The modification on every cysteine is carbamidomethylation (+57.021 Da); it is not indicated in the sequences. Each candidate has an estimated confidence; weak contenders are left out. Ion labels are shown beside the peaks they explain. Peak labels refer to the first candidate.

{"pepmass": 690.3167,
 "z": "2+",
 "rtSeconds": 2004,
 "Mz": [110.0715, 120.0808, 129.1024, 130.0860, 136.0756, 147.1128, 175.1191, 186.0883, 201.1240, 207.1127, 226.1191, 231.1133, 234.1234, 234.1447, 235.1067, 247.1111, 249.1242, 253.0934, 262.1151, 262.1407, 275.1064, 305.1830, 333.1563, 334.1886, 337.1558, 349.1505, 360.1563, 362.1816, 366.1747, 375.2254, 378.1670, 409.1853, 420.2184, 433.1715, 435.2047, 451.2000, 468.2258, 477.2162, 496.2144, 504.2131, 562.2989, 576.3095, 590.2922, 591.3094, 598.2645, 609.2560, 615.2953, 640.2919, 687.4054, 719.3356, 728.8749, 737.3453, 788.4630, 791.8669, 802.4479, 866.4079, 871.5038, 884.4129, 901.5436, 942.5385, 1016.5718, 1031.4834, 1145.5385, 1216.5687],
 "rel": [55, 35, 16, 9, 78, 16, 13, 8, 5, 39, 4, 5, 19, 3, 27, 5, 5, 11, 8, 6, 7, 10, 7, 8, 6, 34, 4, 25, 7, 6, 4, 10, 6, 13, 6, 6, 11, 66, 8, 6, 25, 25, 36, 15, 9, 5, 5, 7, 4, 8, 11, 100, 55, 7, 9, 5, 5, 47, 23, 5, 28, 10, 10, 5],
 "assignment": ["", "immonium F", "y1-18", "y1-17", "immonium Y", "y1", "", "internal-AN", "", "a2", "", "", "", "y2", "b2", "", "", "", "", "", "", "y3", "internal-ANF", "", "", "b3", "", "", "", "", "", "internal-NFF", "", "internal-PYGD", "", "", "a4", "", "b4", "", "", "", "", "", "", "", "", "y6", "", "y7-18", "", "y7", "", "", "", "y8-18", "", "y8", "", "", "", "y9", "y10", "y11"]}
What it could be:
1) YANFFPYGDASK 99%
Modified residues: none | Molecular formula: C66H86N14O19 | Error: -0.4 ppm | Matched intensity: 48% | Cleavages seen: 9 of 11 | Observed mass: 1378.619 Da

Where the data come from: In terms of species, the sample is from Homo sapiens. The sample: run type: fraction series; strain: Hep3B; material: cells; health: hepatocellular carcinoma; method: Q Exactive, data-dependent LC-MS/MS; fraction: fraction 9. The peptide ions were fragmented by HCD.